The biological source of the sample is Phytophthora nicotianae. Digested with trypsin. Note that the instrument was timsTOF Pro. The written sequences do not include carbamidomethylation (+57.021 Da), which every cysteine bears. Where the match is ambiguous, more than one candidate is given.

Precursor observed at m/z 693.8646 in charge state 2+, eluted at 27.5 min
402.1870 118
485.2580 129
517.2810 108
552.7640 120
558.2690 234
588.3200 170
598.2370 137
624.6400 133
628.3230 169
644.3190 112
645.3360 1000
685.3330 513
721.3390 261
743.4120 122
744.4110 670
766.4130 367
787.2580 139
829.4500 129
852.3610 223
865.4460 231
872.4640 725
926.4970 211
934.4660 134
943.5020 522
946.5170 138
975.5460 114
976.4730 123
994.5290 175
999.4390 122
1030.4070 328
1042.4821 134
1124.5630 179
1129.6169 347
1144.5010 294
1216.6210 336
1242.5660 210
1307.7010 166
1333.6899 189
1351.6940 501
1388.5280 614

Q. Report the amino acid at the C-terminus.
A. Arginine (R)

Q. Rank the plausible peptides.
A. GISWAQVGANVER
Conf.: secure, 99%
Close rivals: none

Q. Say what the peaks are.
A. 485.2580 -> int. WAQV | 517.2810 -> y4 | 588.3200 -> y5 | 628.3230 -> y6-17 | 645.3360 -> y6 | 744.4110 -> y7 | 872.4640 -> y8 | 926.4970 -> y9-17 | 943.5020 -> y9 | 1216.6210 -> y11

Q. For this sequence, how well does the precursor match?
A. We calculate m/z 693.8599, so the error is +6.8 ppm.

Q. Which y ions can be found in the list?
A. y4, y5, y6, y7, y8, y9 and y11.

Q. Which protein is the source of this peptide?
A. Dynein heavy chain, cytoplasmic (L917_11449, W2KZ87), residues 1349 to 1361; the same sequence is also encoded elsewhere (other genes: 3).

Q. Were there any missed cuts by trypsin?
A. Missed sites: 0.